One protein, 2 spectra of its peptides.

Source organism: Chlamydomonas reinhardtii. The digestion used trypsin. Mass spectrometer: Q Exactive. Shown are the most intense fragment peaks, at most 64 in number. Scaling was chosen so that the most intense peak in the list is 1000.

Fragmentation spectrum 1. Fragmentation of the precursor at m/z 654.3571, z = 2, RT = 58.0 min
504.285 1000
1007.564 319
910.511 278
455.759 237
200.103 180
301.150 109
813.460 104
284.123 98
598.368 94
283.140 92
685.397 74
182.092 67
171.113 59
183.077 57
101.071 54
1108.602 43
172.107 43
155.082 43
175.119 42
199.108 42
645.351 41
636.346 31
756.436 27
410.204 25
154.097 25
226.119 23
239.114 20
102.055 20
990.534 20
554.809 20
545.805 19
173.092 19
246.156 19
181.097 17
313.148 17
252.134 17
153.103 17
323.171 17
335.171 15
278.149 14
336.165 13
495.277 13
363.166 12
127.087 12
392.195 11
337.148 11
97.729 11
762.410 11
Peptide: QATPPGASPAALAR (0.99)
Identified fragments: 101.07 is a1, 127.09 is int PG-CO, 155.08 is int PG, 171.11 is int TP-CO, 172.11 is a2, 173.09 is int AT, 175.12 is y1, 181.10 is int TP-H2O, 182.09 is b2-H2O, 183.08 is b2-NH3, 199.11 is int TP, 200.10 is b2, 226.12 is int PGA, 246.16 is y2, 252.13 is int PPG, 283.14 is b3-H2O, 284.12 is b3-NH3, 301.15 is b3, 313.15 is int PGAS, 323.17 is int PPGA, 410.20 is int PPGAS, 455.76 is y10(2+), 495.28 is y11-H2O(2+), 504.29 is y11(2+), 545.81 is y12-H2O(2+), 554.81 is y12(2+), 598.37 is y6, 645.35 is precursor-H2O(2+), 685.40 is y7, 756.44 is y8, 813.46 is y9, 910.51 is y10, 990.53 is y11-NH3, 1007.56 is y11, 1108.60 is y12

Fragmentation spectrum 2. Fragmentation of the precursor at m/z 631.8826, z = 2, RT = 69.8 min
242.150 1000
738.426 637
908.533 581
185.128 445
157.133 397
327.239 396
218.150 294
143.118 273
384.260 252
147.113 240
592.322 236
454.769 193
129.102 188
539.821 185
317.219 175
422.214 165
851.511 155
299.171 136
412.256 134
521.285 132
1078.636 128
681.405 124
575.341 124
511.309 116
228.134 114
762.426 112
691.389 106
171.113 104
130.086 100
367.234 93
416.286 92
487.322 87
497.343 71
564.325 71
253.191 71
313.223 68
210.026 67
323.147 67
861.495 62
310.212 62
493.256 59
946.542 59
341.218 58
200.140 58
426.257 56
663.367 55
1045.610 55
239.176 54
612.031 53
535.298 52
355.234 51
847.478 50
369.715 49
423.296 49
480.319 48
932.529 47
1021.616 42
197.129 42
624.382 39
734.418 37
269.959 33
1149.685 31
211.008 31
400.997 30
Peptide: LAGLGLGGHAVVAK (0.99)
Identified fragments: 129.10 is y1-H2O, 130.09 is y1-NH3, 143.12 is int GL-CO, 147.11 is y1, 157.13 is a2, 171.11 is int GL, 185.13 is b2, 200.14 is y2-H2O, 218.15 is y2, 228.13 is int GLG, 242.15 is b3, 299.17 is int AGLG, 317.22 is y3, 323.15 is int GGHA, 327.24 is a4, 341.22 is int GLGL, 355.23 is b4, 369.72 is y8(2+), 384.26 is a5, 412.26 is b5, 416.29 is y4, 426.26 is y9(2+), 454.77 is y10(2+), 487.32 is y5, 511.31 is y11(2+), 539.82 is y12(2+), 575.34 is y13(2+), 624.38 is y6, 681.41 is y7, 738.43 is y8, 847.48 is b10, 851.51 is y9, 908.53 is y10, 946.54 is b11, 1021.62 is y11, 1045.61 is b12, 1078.64 is y12

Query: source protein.
Uncharacterized protein (CHLRE_14g615450v5, A0A2K3CXJ4).

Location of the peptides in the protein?
QATPPGASPAALAR (271-284), LAGLGLGGHAVVAK (805-818).

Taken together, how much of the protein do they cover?
The sequence coverage is 28 of 820 residues, equal to 3%.